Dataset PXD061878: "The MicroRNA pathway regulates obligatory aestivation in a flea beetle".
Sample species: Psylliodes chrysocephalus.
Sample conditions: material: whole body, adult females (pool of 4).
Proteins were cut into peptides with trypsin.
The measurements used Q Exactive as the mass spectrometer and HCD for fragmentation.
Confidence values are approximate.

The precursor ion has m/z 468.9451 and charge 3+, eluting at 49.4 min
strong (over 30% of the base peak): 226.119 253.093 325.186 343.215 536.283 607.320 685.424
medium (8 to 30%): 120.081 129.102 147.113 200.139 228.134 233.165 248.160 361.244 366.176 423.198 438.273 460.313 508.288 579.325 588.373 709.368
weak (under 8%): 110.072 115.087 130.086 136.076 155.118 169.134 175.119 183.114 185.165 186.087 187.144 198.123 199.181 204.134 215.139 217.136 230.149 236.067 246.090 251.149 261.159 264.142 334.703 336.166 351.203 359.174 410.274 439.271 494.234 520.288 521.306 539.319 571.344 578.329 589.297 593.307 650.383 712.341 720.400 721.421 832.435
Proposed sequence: DHIGLAIPQVITK
Certainty: 0.99
Modified residues: none | Molecular formula: C64H109N17O18 | Mass error: -0.1 ppm | Explained intensity: 79% | Bonds covered: 11 of 12 | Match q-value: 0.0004 | Neutral mass: 1403.813 Da | Stretches of unproven order: D1-H2
Peak identities: 110.072 -> imm. H, 129.102 -> y1-H2O, 130.086 -> y1-NH3, 147.113 -> y1, 187.144 -> int IT-CO, 198.123 -> int PQ-CO, 200.139 -> int QV-CO, 215.139 -> int IT, 226.119 -> int PQ, 228.134 -> int QV, 230.149 -> y2-H2O, 248.160 -> y2, 251.149 -> int HI, 253.093 -> b2, 325.186 -> int PQV, 334.703 -> y6-NH3(2+), 343.215 -> y6(2+), 361.244 -> y3, 366.176 -> b3, 423.198 -> b4, 438.273 -> int IPQV, 460.313 -> y4, 508.288 -> a5, 536.283 -> b5, 539.319 -> int PQVIT, 571.344 -> y5-NH3, 579.325 -> a6, 588.373 -> y5, 607.320 -> b6, 685.424 -> y6, 720.400 -> b7